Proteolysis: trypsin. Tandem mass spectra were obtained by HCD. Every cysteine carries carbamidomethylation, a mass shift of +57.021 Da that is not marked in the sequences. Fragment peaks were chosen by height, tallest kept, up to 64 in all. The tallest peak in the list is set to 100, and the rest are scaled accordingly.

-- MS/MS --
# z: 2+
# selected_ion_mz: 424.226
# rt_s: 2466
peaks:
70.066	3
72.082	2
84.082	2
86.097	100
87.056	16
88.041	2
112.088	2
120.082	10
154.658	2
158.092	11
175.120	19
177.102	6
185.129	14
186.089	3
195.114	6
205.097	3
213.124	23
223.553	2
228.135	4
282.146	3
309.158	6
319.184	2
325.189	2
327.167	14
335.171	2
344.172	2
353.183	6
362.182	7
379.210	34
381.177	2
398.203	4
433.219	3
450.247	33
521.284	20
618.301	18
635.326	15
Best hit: [Formyl]-ALNAAGFR
Match probability: 85%
Lower-ranked matches: n/a
Share of listed intensity explained: 92% | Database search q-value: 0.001 | Measured neutral mass: 846.437 Da | Order taken from the database: A1-L2, G6-F7
Explained peaks: y1 175.12; y3 379.21; y4 450.25; y5 521.28; y6 635.33; b2 213.12; b3 327.17; b4 398.20; y1-NH3 158.09; y3-NH3 362.18; y4-NH3 433.22; y6-NH3 618.30; b2-H2O 195.11; b3-H2O 309.16; b4-NH3 381.18; a2 185.13; internal GF-CO 177.10; internal NA 186.09; internal GF 205.10; internal LN 228.14; imm. L/I 86.10; imm. N 87.06; imm. R-NH3 112.09; imm. F 120.08